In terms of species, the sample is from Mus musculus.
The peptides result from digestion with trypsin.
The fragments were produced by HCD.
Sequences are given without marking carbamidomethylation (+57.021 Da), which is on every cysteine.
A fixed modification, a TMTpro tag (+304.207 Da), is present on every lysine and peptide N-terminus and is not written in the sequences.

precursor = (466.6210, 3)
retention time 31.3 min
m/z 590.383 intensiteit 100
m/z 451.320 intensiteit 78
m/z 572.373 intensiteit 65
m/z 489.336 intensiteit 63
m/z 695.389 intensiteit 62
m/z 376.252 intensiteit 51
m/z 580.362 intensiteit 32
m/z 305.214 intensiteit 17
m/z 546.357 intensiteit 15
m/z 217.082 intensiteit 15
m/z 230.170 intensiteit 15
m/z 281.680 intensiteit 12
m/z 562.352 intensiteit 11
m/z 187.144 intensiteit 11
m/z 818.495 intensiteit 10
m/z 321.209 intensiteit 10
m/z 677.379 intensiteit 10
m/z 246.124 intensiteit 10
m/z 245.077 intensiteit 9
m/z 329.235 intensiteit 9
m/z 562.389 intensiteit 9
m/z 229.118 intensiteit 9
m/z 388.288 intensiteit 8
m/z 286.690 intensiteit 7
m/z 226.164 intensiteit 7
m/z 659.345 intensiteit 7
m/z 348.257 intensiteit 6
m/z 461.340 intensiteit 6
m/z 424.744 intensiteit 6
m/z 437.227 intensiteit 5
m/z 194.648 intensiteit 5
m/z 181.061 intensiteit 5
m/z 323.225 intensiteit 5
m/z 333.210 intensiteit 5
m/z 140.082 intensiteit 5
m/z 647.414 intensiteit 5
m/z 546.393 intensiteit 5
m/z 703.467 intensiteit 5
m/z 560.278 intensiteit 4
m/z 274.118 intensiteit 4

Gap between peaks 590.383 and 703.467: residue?
Measured gap 113.084 versus residue mass 113.084: a match to leucine or isoleucine (L/I).

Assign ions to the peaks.
451.32 y1 +K, 226.16 y1^2, 580.36 y2 +E, 695.39 y3 +D, 376.25 b1 +A, 489.34 b2 +L, 590.38 b3 +T, 703.47 b4 +I, 818.50 b5 +D, 562.35 y2-18, 281.68 y2-18^2, 677.38 y3-18, 572.37 b3-18, 348.26 a1, 461.34 a2, 562.39 a3, 217.08 internal-DE-28, 229.12 internal-ID, 245.08 internal-DE, 305.21 intact tag

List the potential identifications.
{"ALTIDEK": "99%"}